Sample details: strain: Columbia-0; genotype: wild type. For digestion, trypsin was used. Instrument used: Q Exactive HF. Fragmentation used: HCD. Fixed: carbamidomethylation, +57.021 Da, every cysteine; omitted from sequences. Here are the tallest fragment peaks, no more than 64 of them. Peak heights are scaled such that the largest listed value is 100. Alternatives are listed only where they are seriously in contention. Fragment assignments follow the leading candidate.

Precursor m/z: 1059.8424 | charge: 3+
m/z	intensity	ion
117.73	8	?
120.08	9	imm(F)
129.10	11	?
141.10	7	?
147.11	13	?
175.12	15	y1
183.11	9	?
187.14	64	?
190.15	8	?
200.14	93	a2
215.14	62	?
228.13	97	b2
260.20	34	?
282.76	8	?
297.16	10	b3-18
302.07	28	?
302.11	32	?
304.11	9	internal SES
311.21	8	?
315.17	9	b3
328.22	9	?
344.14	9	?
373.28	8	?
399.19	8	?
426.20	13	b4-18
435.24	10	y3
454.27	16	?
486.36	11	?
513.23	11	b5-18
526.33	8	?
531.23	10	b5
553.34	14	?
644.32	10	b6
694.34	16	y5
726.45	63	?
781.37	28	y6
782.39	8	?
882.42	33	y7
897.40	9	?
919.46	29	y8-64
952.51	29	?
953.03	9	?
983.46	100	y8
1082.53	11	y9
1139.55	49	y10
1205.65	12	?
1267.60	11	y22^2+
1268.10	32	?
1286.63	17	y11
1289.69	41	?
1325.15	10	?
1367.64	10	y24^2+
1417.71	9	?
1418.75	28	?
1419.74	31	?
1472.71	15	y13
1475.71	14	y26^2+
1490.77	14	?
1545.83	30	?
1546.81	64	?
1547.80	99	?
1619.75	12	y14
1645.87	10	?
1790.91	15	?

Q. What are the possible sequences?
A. {"NLSESLSDEELNKVFGEFGVTTSCVIM(ox)R": "99%"}

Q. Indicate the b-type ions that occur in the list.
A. b2, b3, b5 and b6.